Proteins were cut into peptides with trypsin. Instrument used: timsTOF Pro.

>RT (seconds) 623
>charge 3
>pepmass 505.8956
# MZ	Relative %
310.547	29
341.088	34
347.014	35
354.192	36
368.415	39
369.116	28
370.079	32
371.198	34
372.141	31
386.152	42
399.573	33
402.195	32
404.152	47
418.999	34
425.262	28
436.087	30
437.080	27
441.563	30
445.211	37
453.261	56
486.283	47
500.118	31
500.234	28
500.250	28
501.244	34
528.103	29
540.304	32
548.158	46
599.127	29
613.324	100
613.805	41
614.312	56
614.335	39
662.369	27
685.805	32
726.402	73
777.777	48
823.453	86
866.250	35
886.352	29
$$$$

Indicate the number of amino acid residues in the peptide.
A total of 12 residues.

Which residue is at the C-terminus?
Histidine [H].

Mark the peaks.
y3 = 371.198; internal C[+57.0215]DK = 404.152; internal C[+57.0215]C[+57.0215]D = 436.087; internal PLLE = 453.261; y4 = 500.234; y5 = 613.324; y10^2 = 613.805; y10^2+i = 614.312; y6 = 726.402; y7 = 823.453

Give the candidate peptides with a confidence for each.
EC[+57.0215]C[+57.0215]DKPLLEKSH
Chance of being right: 0.99
Not ruled out: none

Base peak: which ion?
It is y5 at m/z 613.324: the last 5 residues (LEKSH), charge 1+.

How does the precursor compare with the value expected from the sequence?
We calculate m/z 505.9025, so the error is -13.7 ppm.

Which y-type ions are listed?
y3, y4, y5, y6, y7 and y10.

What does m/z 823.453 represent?
m/z 823.453: y7, the last 7 residues (PLLEKSH), charge 1+.